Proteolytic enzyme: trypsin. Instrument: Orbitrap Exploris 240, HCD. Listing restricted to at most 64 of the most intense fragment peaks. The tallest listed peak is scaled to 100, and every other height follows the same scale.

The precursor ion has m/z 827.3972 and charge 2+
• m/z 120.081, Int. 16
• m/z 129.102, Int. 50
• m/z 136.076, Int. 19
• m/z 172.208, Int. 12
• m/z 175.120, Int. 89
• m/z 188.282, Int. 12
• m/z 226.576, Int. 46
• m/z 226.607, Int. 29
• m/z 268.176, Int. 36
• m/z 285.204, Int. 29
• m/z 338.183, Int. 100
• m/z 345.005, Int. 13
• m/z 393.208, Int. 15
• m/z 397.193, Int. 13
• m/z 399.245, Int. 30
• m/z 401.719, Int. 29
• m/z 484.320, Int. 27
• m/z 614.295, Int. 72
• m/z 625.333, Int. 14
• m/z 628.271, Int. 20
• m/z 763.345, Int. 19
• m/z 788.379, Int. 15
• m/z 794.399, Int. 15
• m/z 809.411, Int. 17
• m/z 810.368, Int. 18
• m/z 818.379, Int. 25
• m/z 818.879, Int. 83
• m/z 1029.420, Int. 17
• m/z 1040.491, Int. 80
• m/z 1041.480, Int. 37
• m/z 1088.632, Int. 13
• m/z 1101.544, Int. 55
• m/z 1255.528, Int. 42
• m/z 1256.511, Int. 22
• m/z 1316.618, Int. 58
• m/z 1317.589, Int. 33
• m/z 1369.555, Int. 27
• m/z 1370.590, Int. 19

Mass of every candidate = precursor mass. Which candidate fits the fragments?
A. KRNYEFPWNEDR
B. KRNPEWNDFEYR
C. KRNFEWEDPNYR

KRNPEWNDFEYR (B).

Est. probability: 99%
Explained peaks: 120.081 F immonium, 136.076 Y immonium, 175.120 y1, 268.176 b2-17, 285.204 b2, 338.183 y2, 399.245 b3, 614.295 y4, 625.333 b5, 628.271 y9^2+, 763.345 y11^2+, 794.399 b6-17, 818.379 precursor-18^2+, 818.879 precursor-17^2+, 1040.491 b8, 1255.528 y9, 1316.618 b10